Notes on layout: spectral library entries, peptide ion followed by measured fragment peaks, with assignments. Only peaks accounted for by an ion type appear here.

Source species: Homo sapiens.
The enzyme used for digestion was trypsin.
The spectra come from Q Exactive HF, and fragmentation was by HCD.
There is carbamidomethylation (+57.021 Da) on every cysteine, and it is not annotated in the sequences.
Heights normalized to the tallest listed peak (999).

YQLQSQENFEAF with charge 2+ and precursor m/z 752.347
120.082 999 imm. F
136.076 512 imm. Y
166.087 624 y1
216.099 103 int(QS)
237.125 359 y2
242.152 103 int(QL)
244.095 71 int(EN)
249.124 66 int(FE-CO)
262.118 55 int(NF)
275.103 72 b2-NH3
277.120 152 int(FE)
292.130 552 b2
348.159 77 y3-H2O
405.215 185 b3
459.186 85 int(SQEN)
533.270 101 b4
620.311 67 b5
748.362 62 b6
877.407 72 b7
991.440 97 b8
Est. probability: 0.99

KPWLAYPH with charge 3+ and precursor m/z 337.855
84.081 360 imm. K-NH3
86.097 999 imm. L/I
110.072 349 imm. H
136.076 570 imm. Y
156.078 844 y1
159.093 152 imm. W
209.129 229 b2-NH3
226.156 445 b2
235.119 490 y2-H2O
253.131 900 y2
256.148 63 int(PW-CO)
284.143 104 int(PW)
394.224 41 b3-H2O
395.210 37 b3-NH3
397.225 56 int(PWL)
412.242 158 b3
416.190 70 y3
487.231 102 y4
525.323 227 b4
596.360 84 b5
Est. probability: 0.99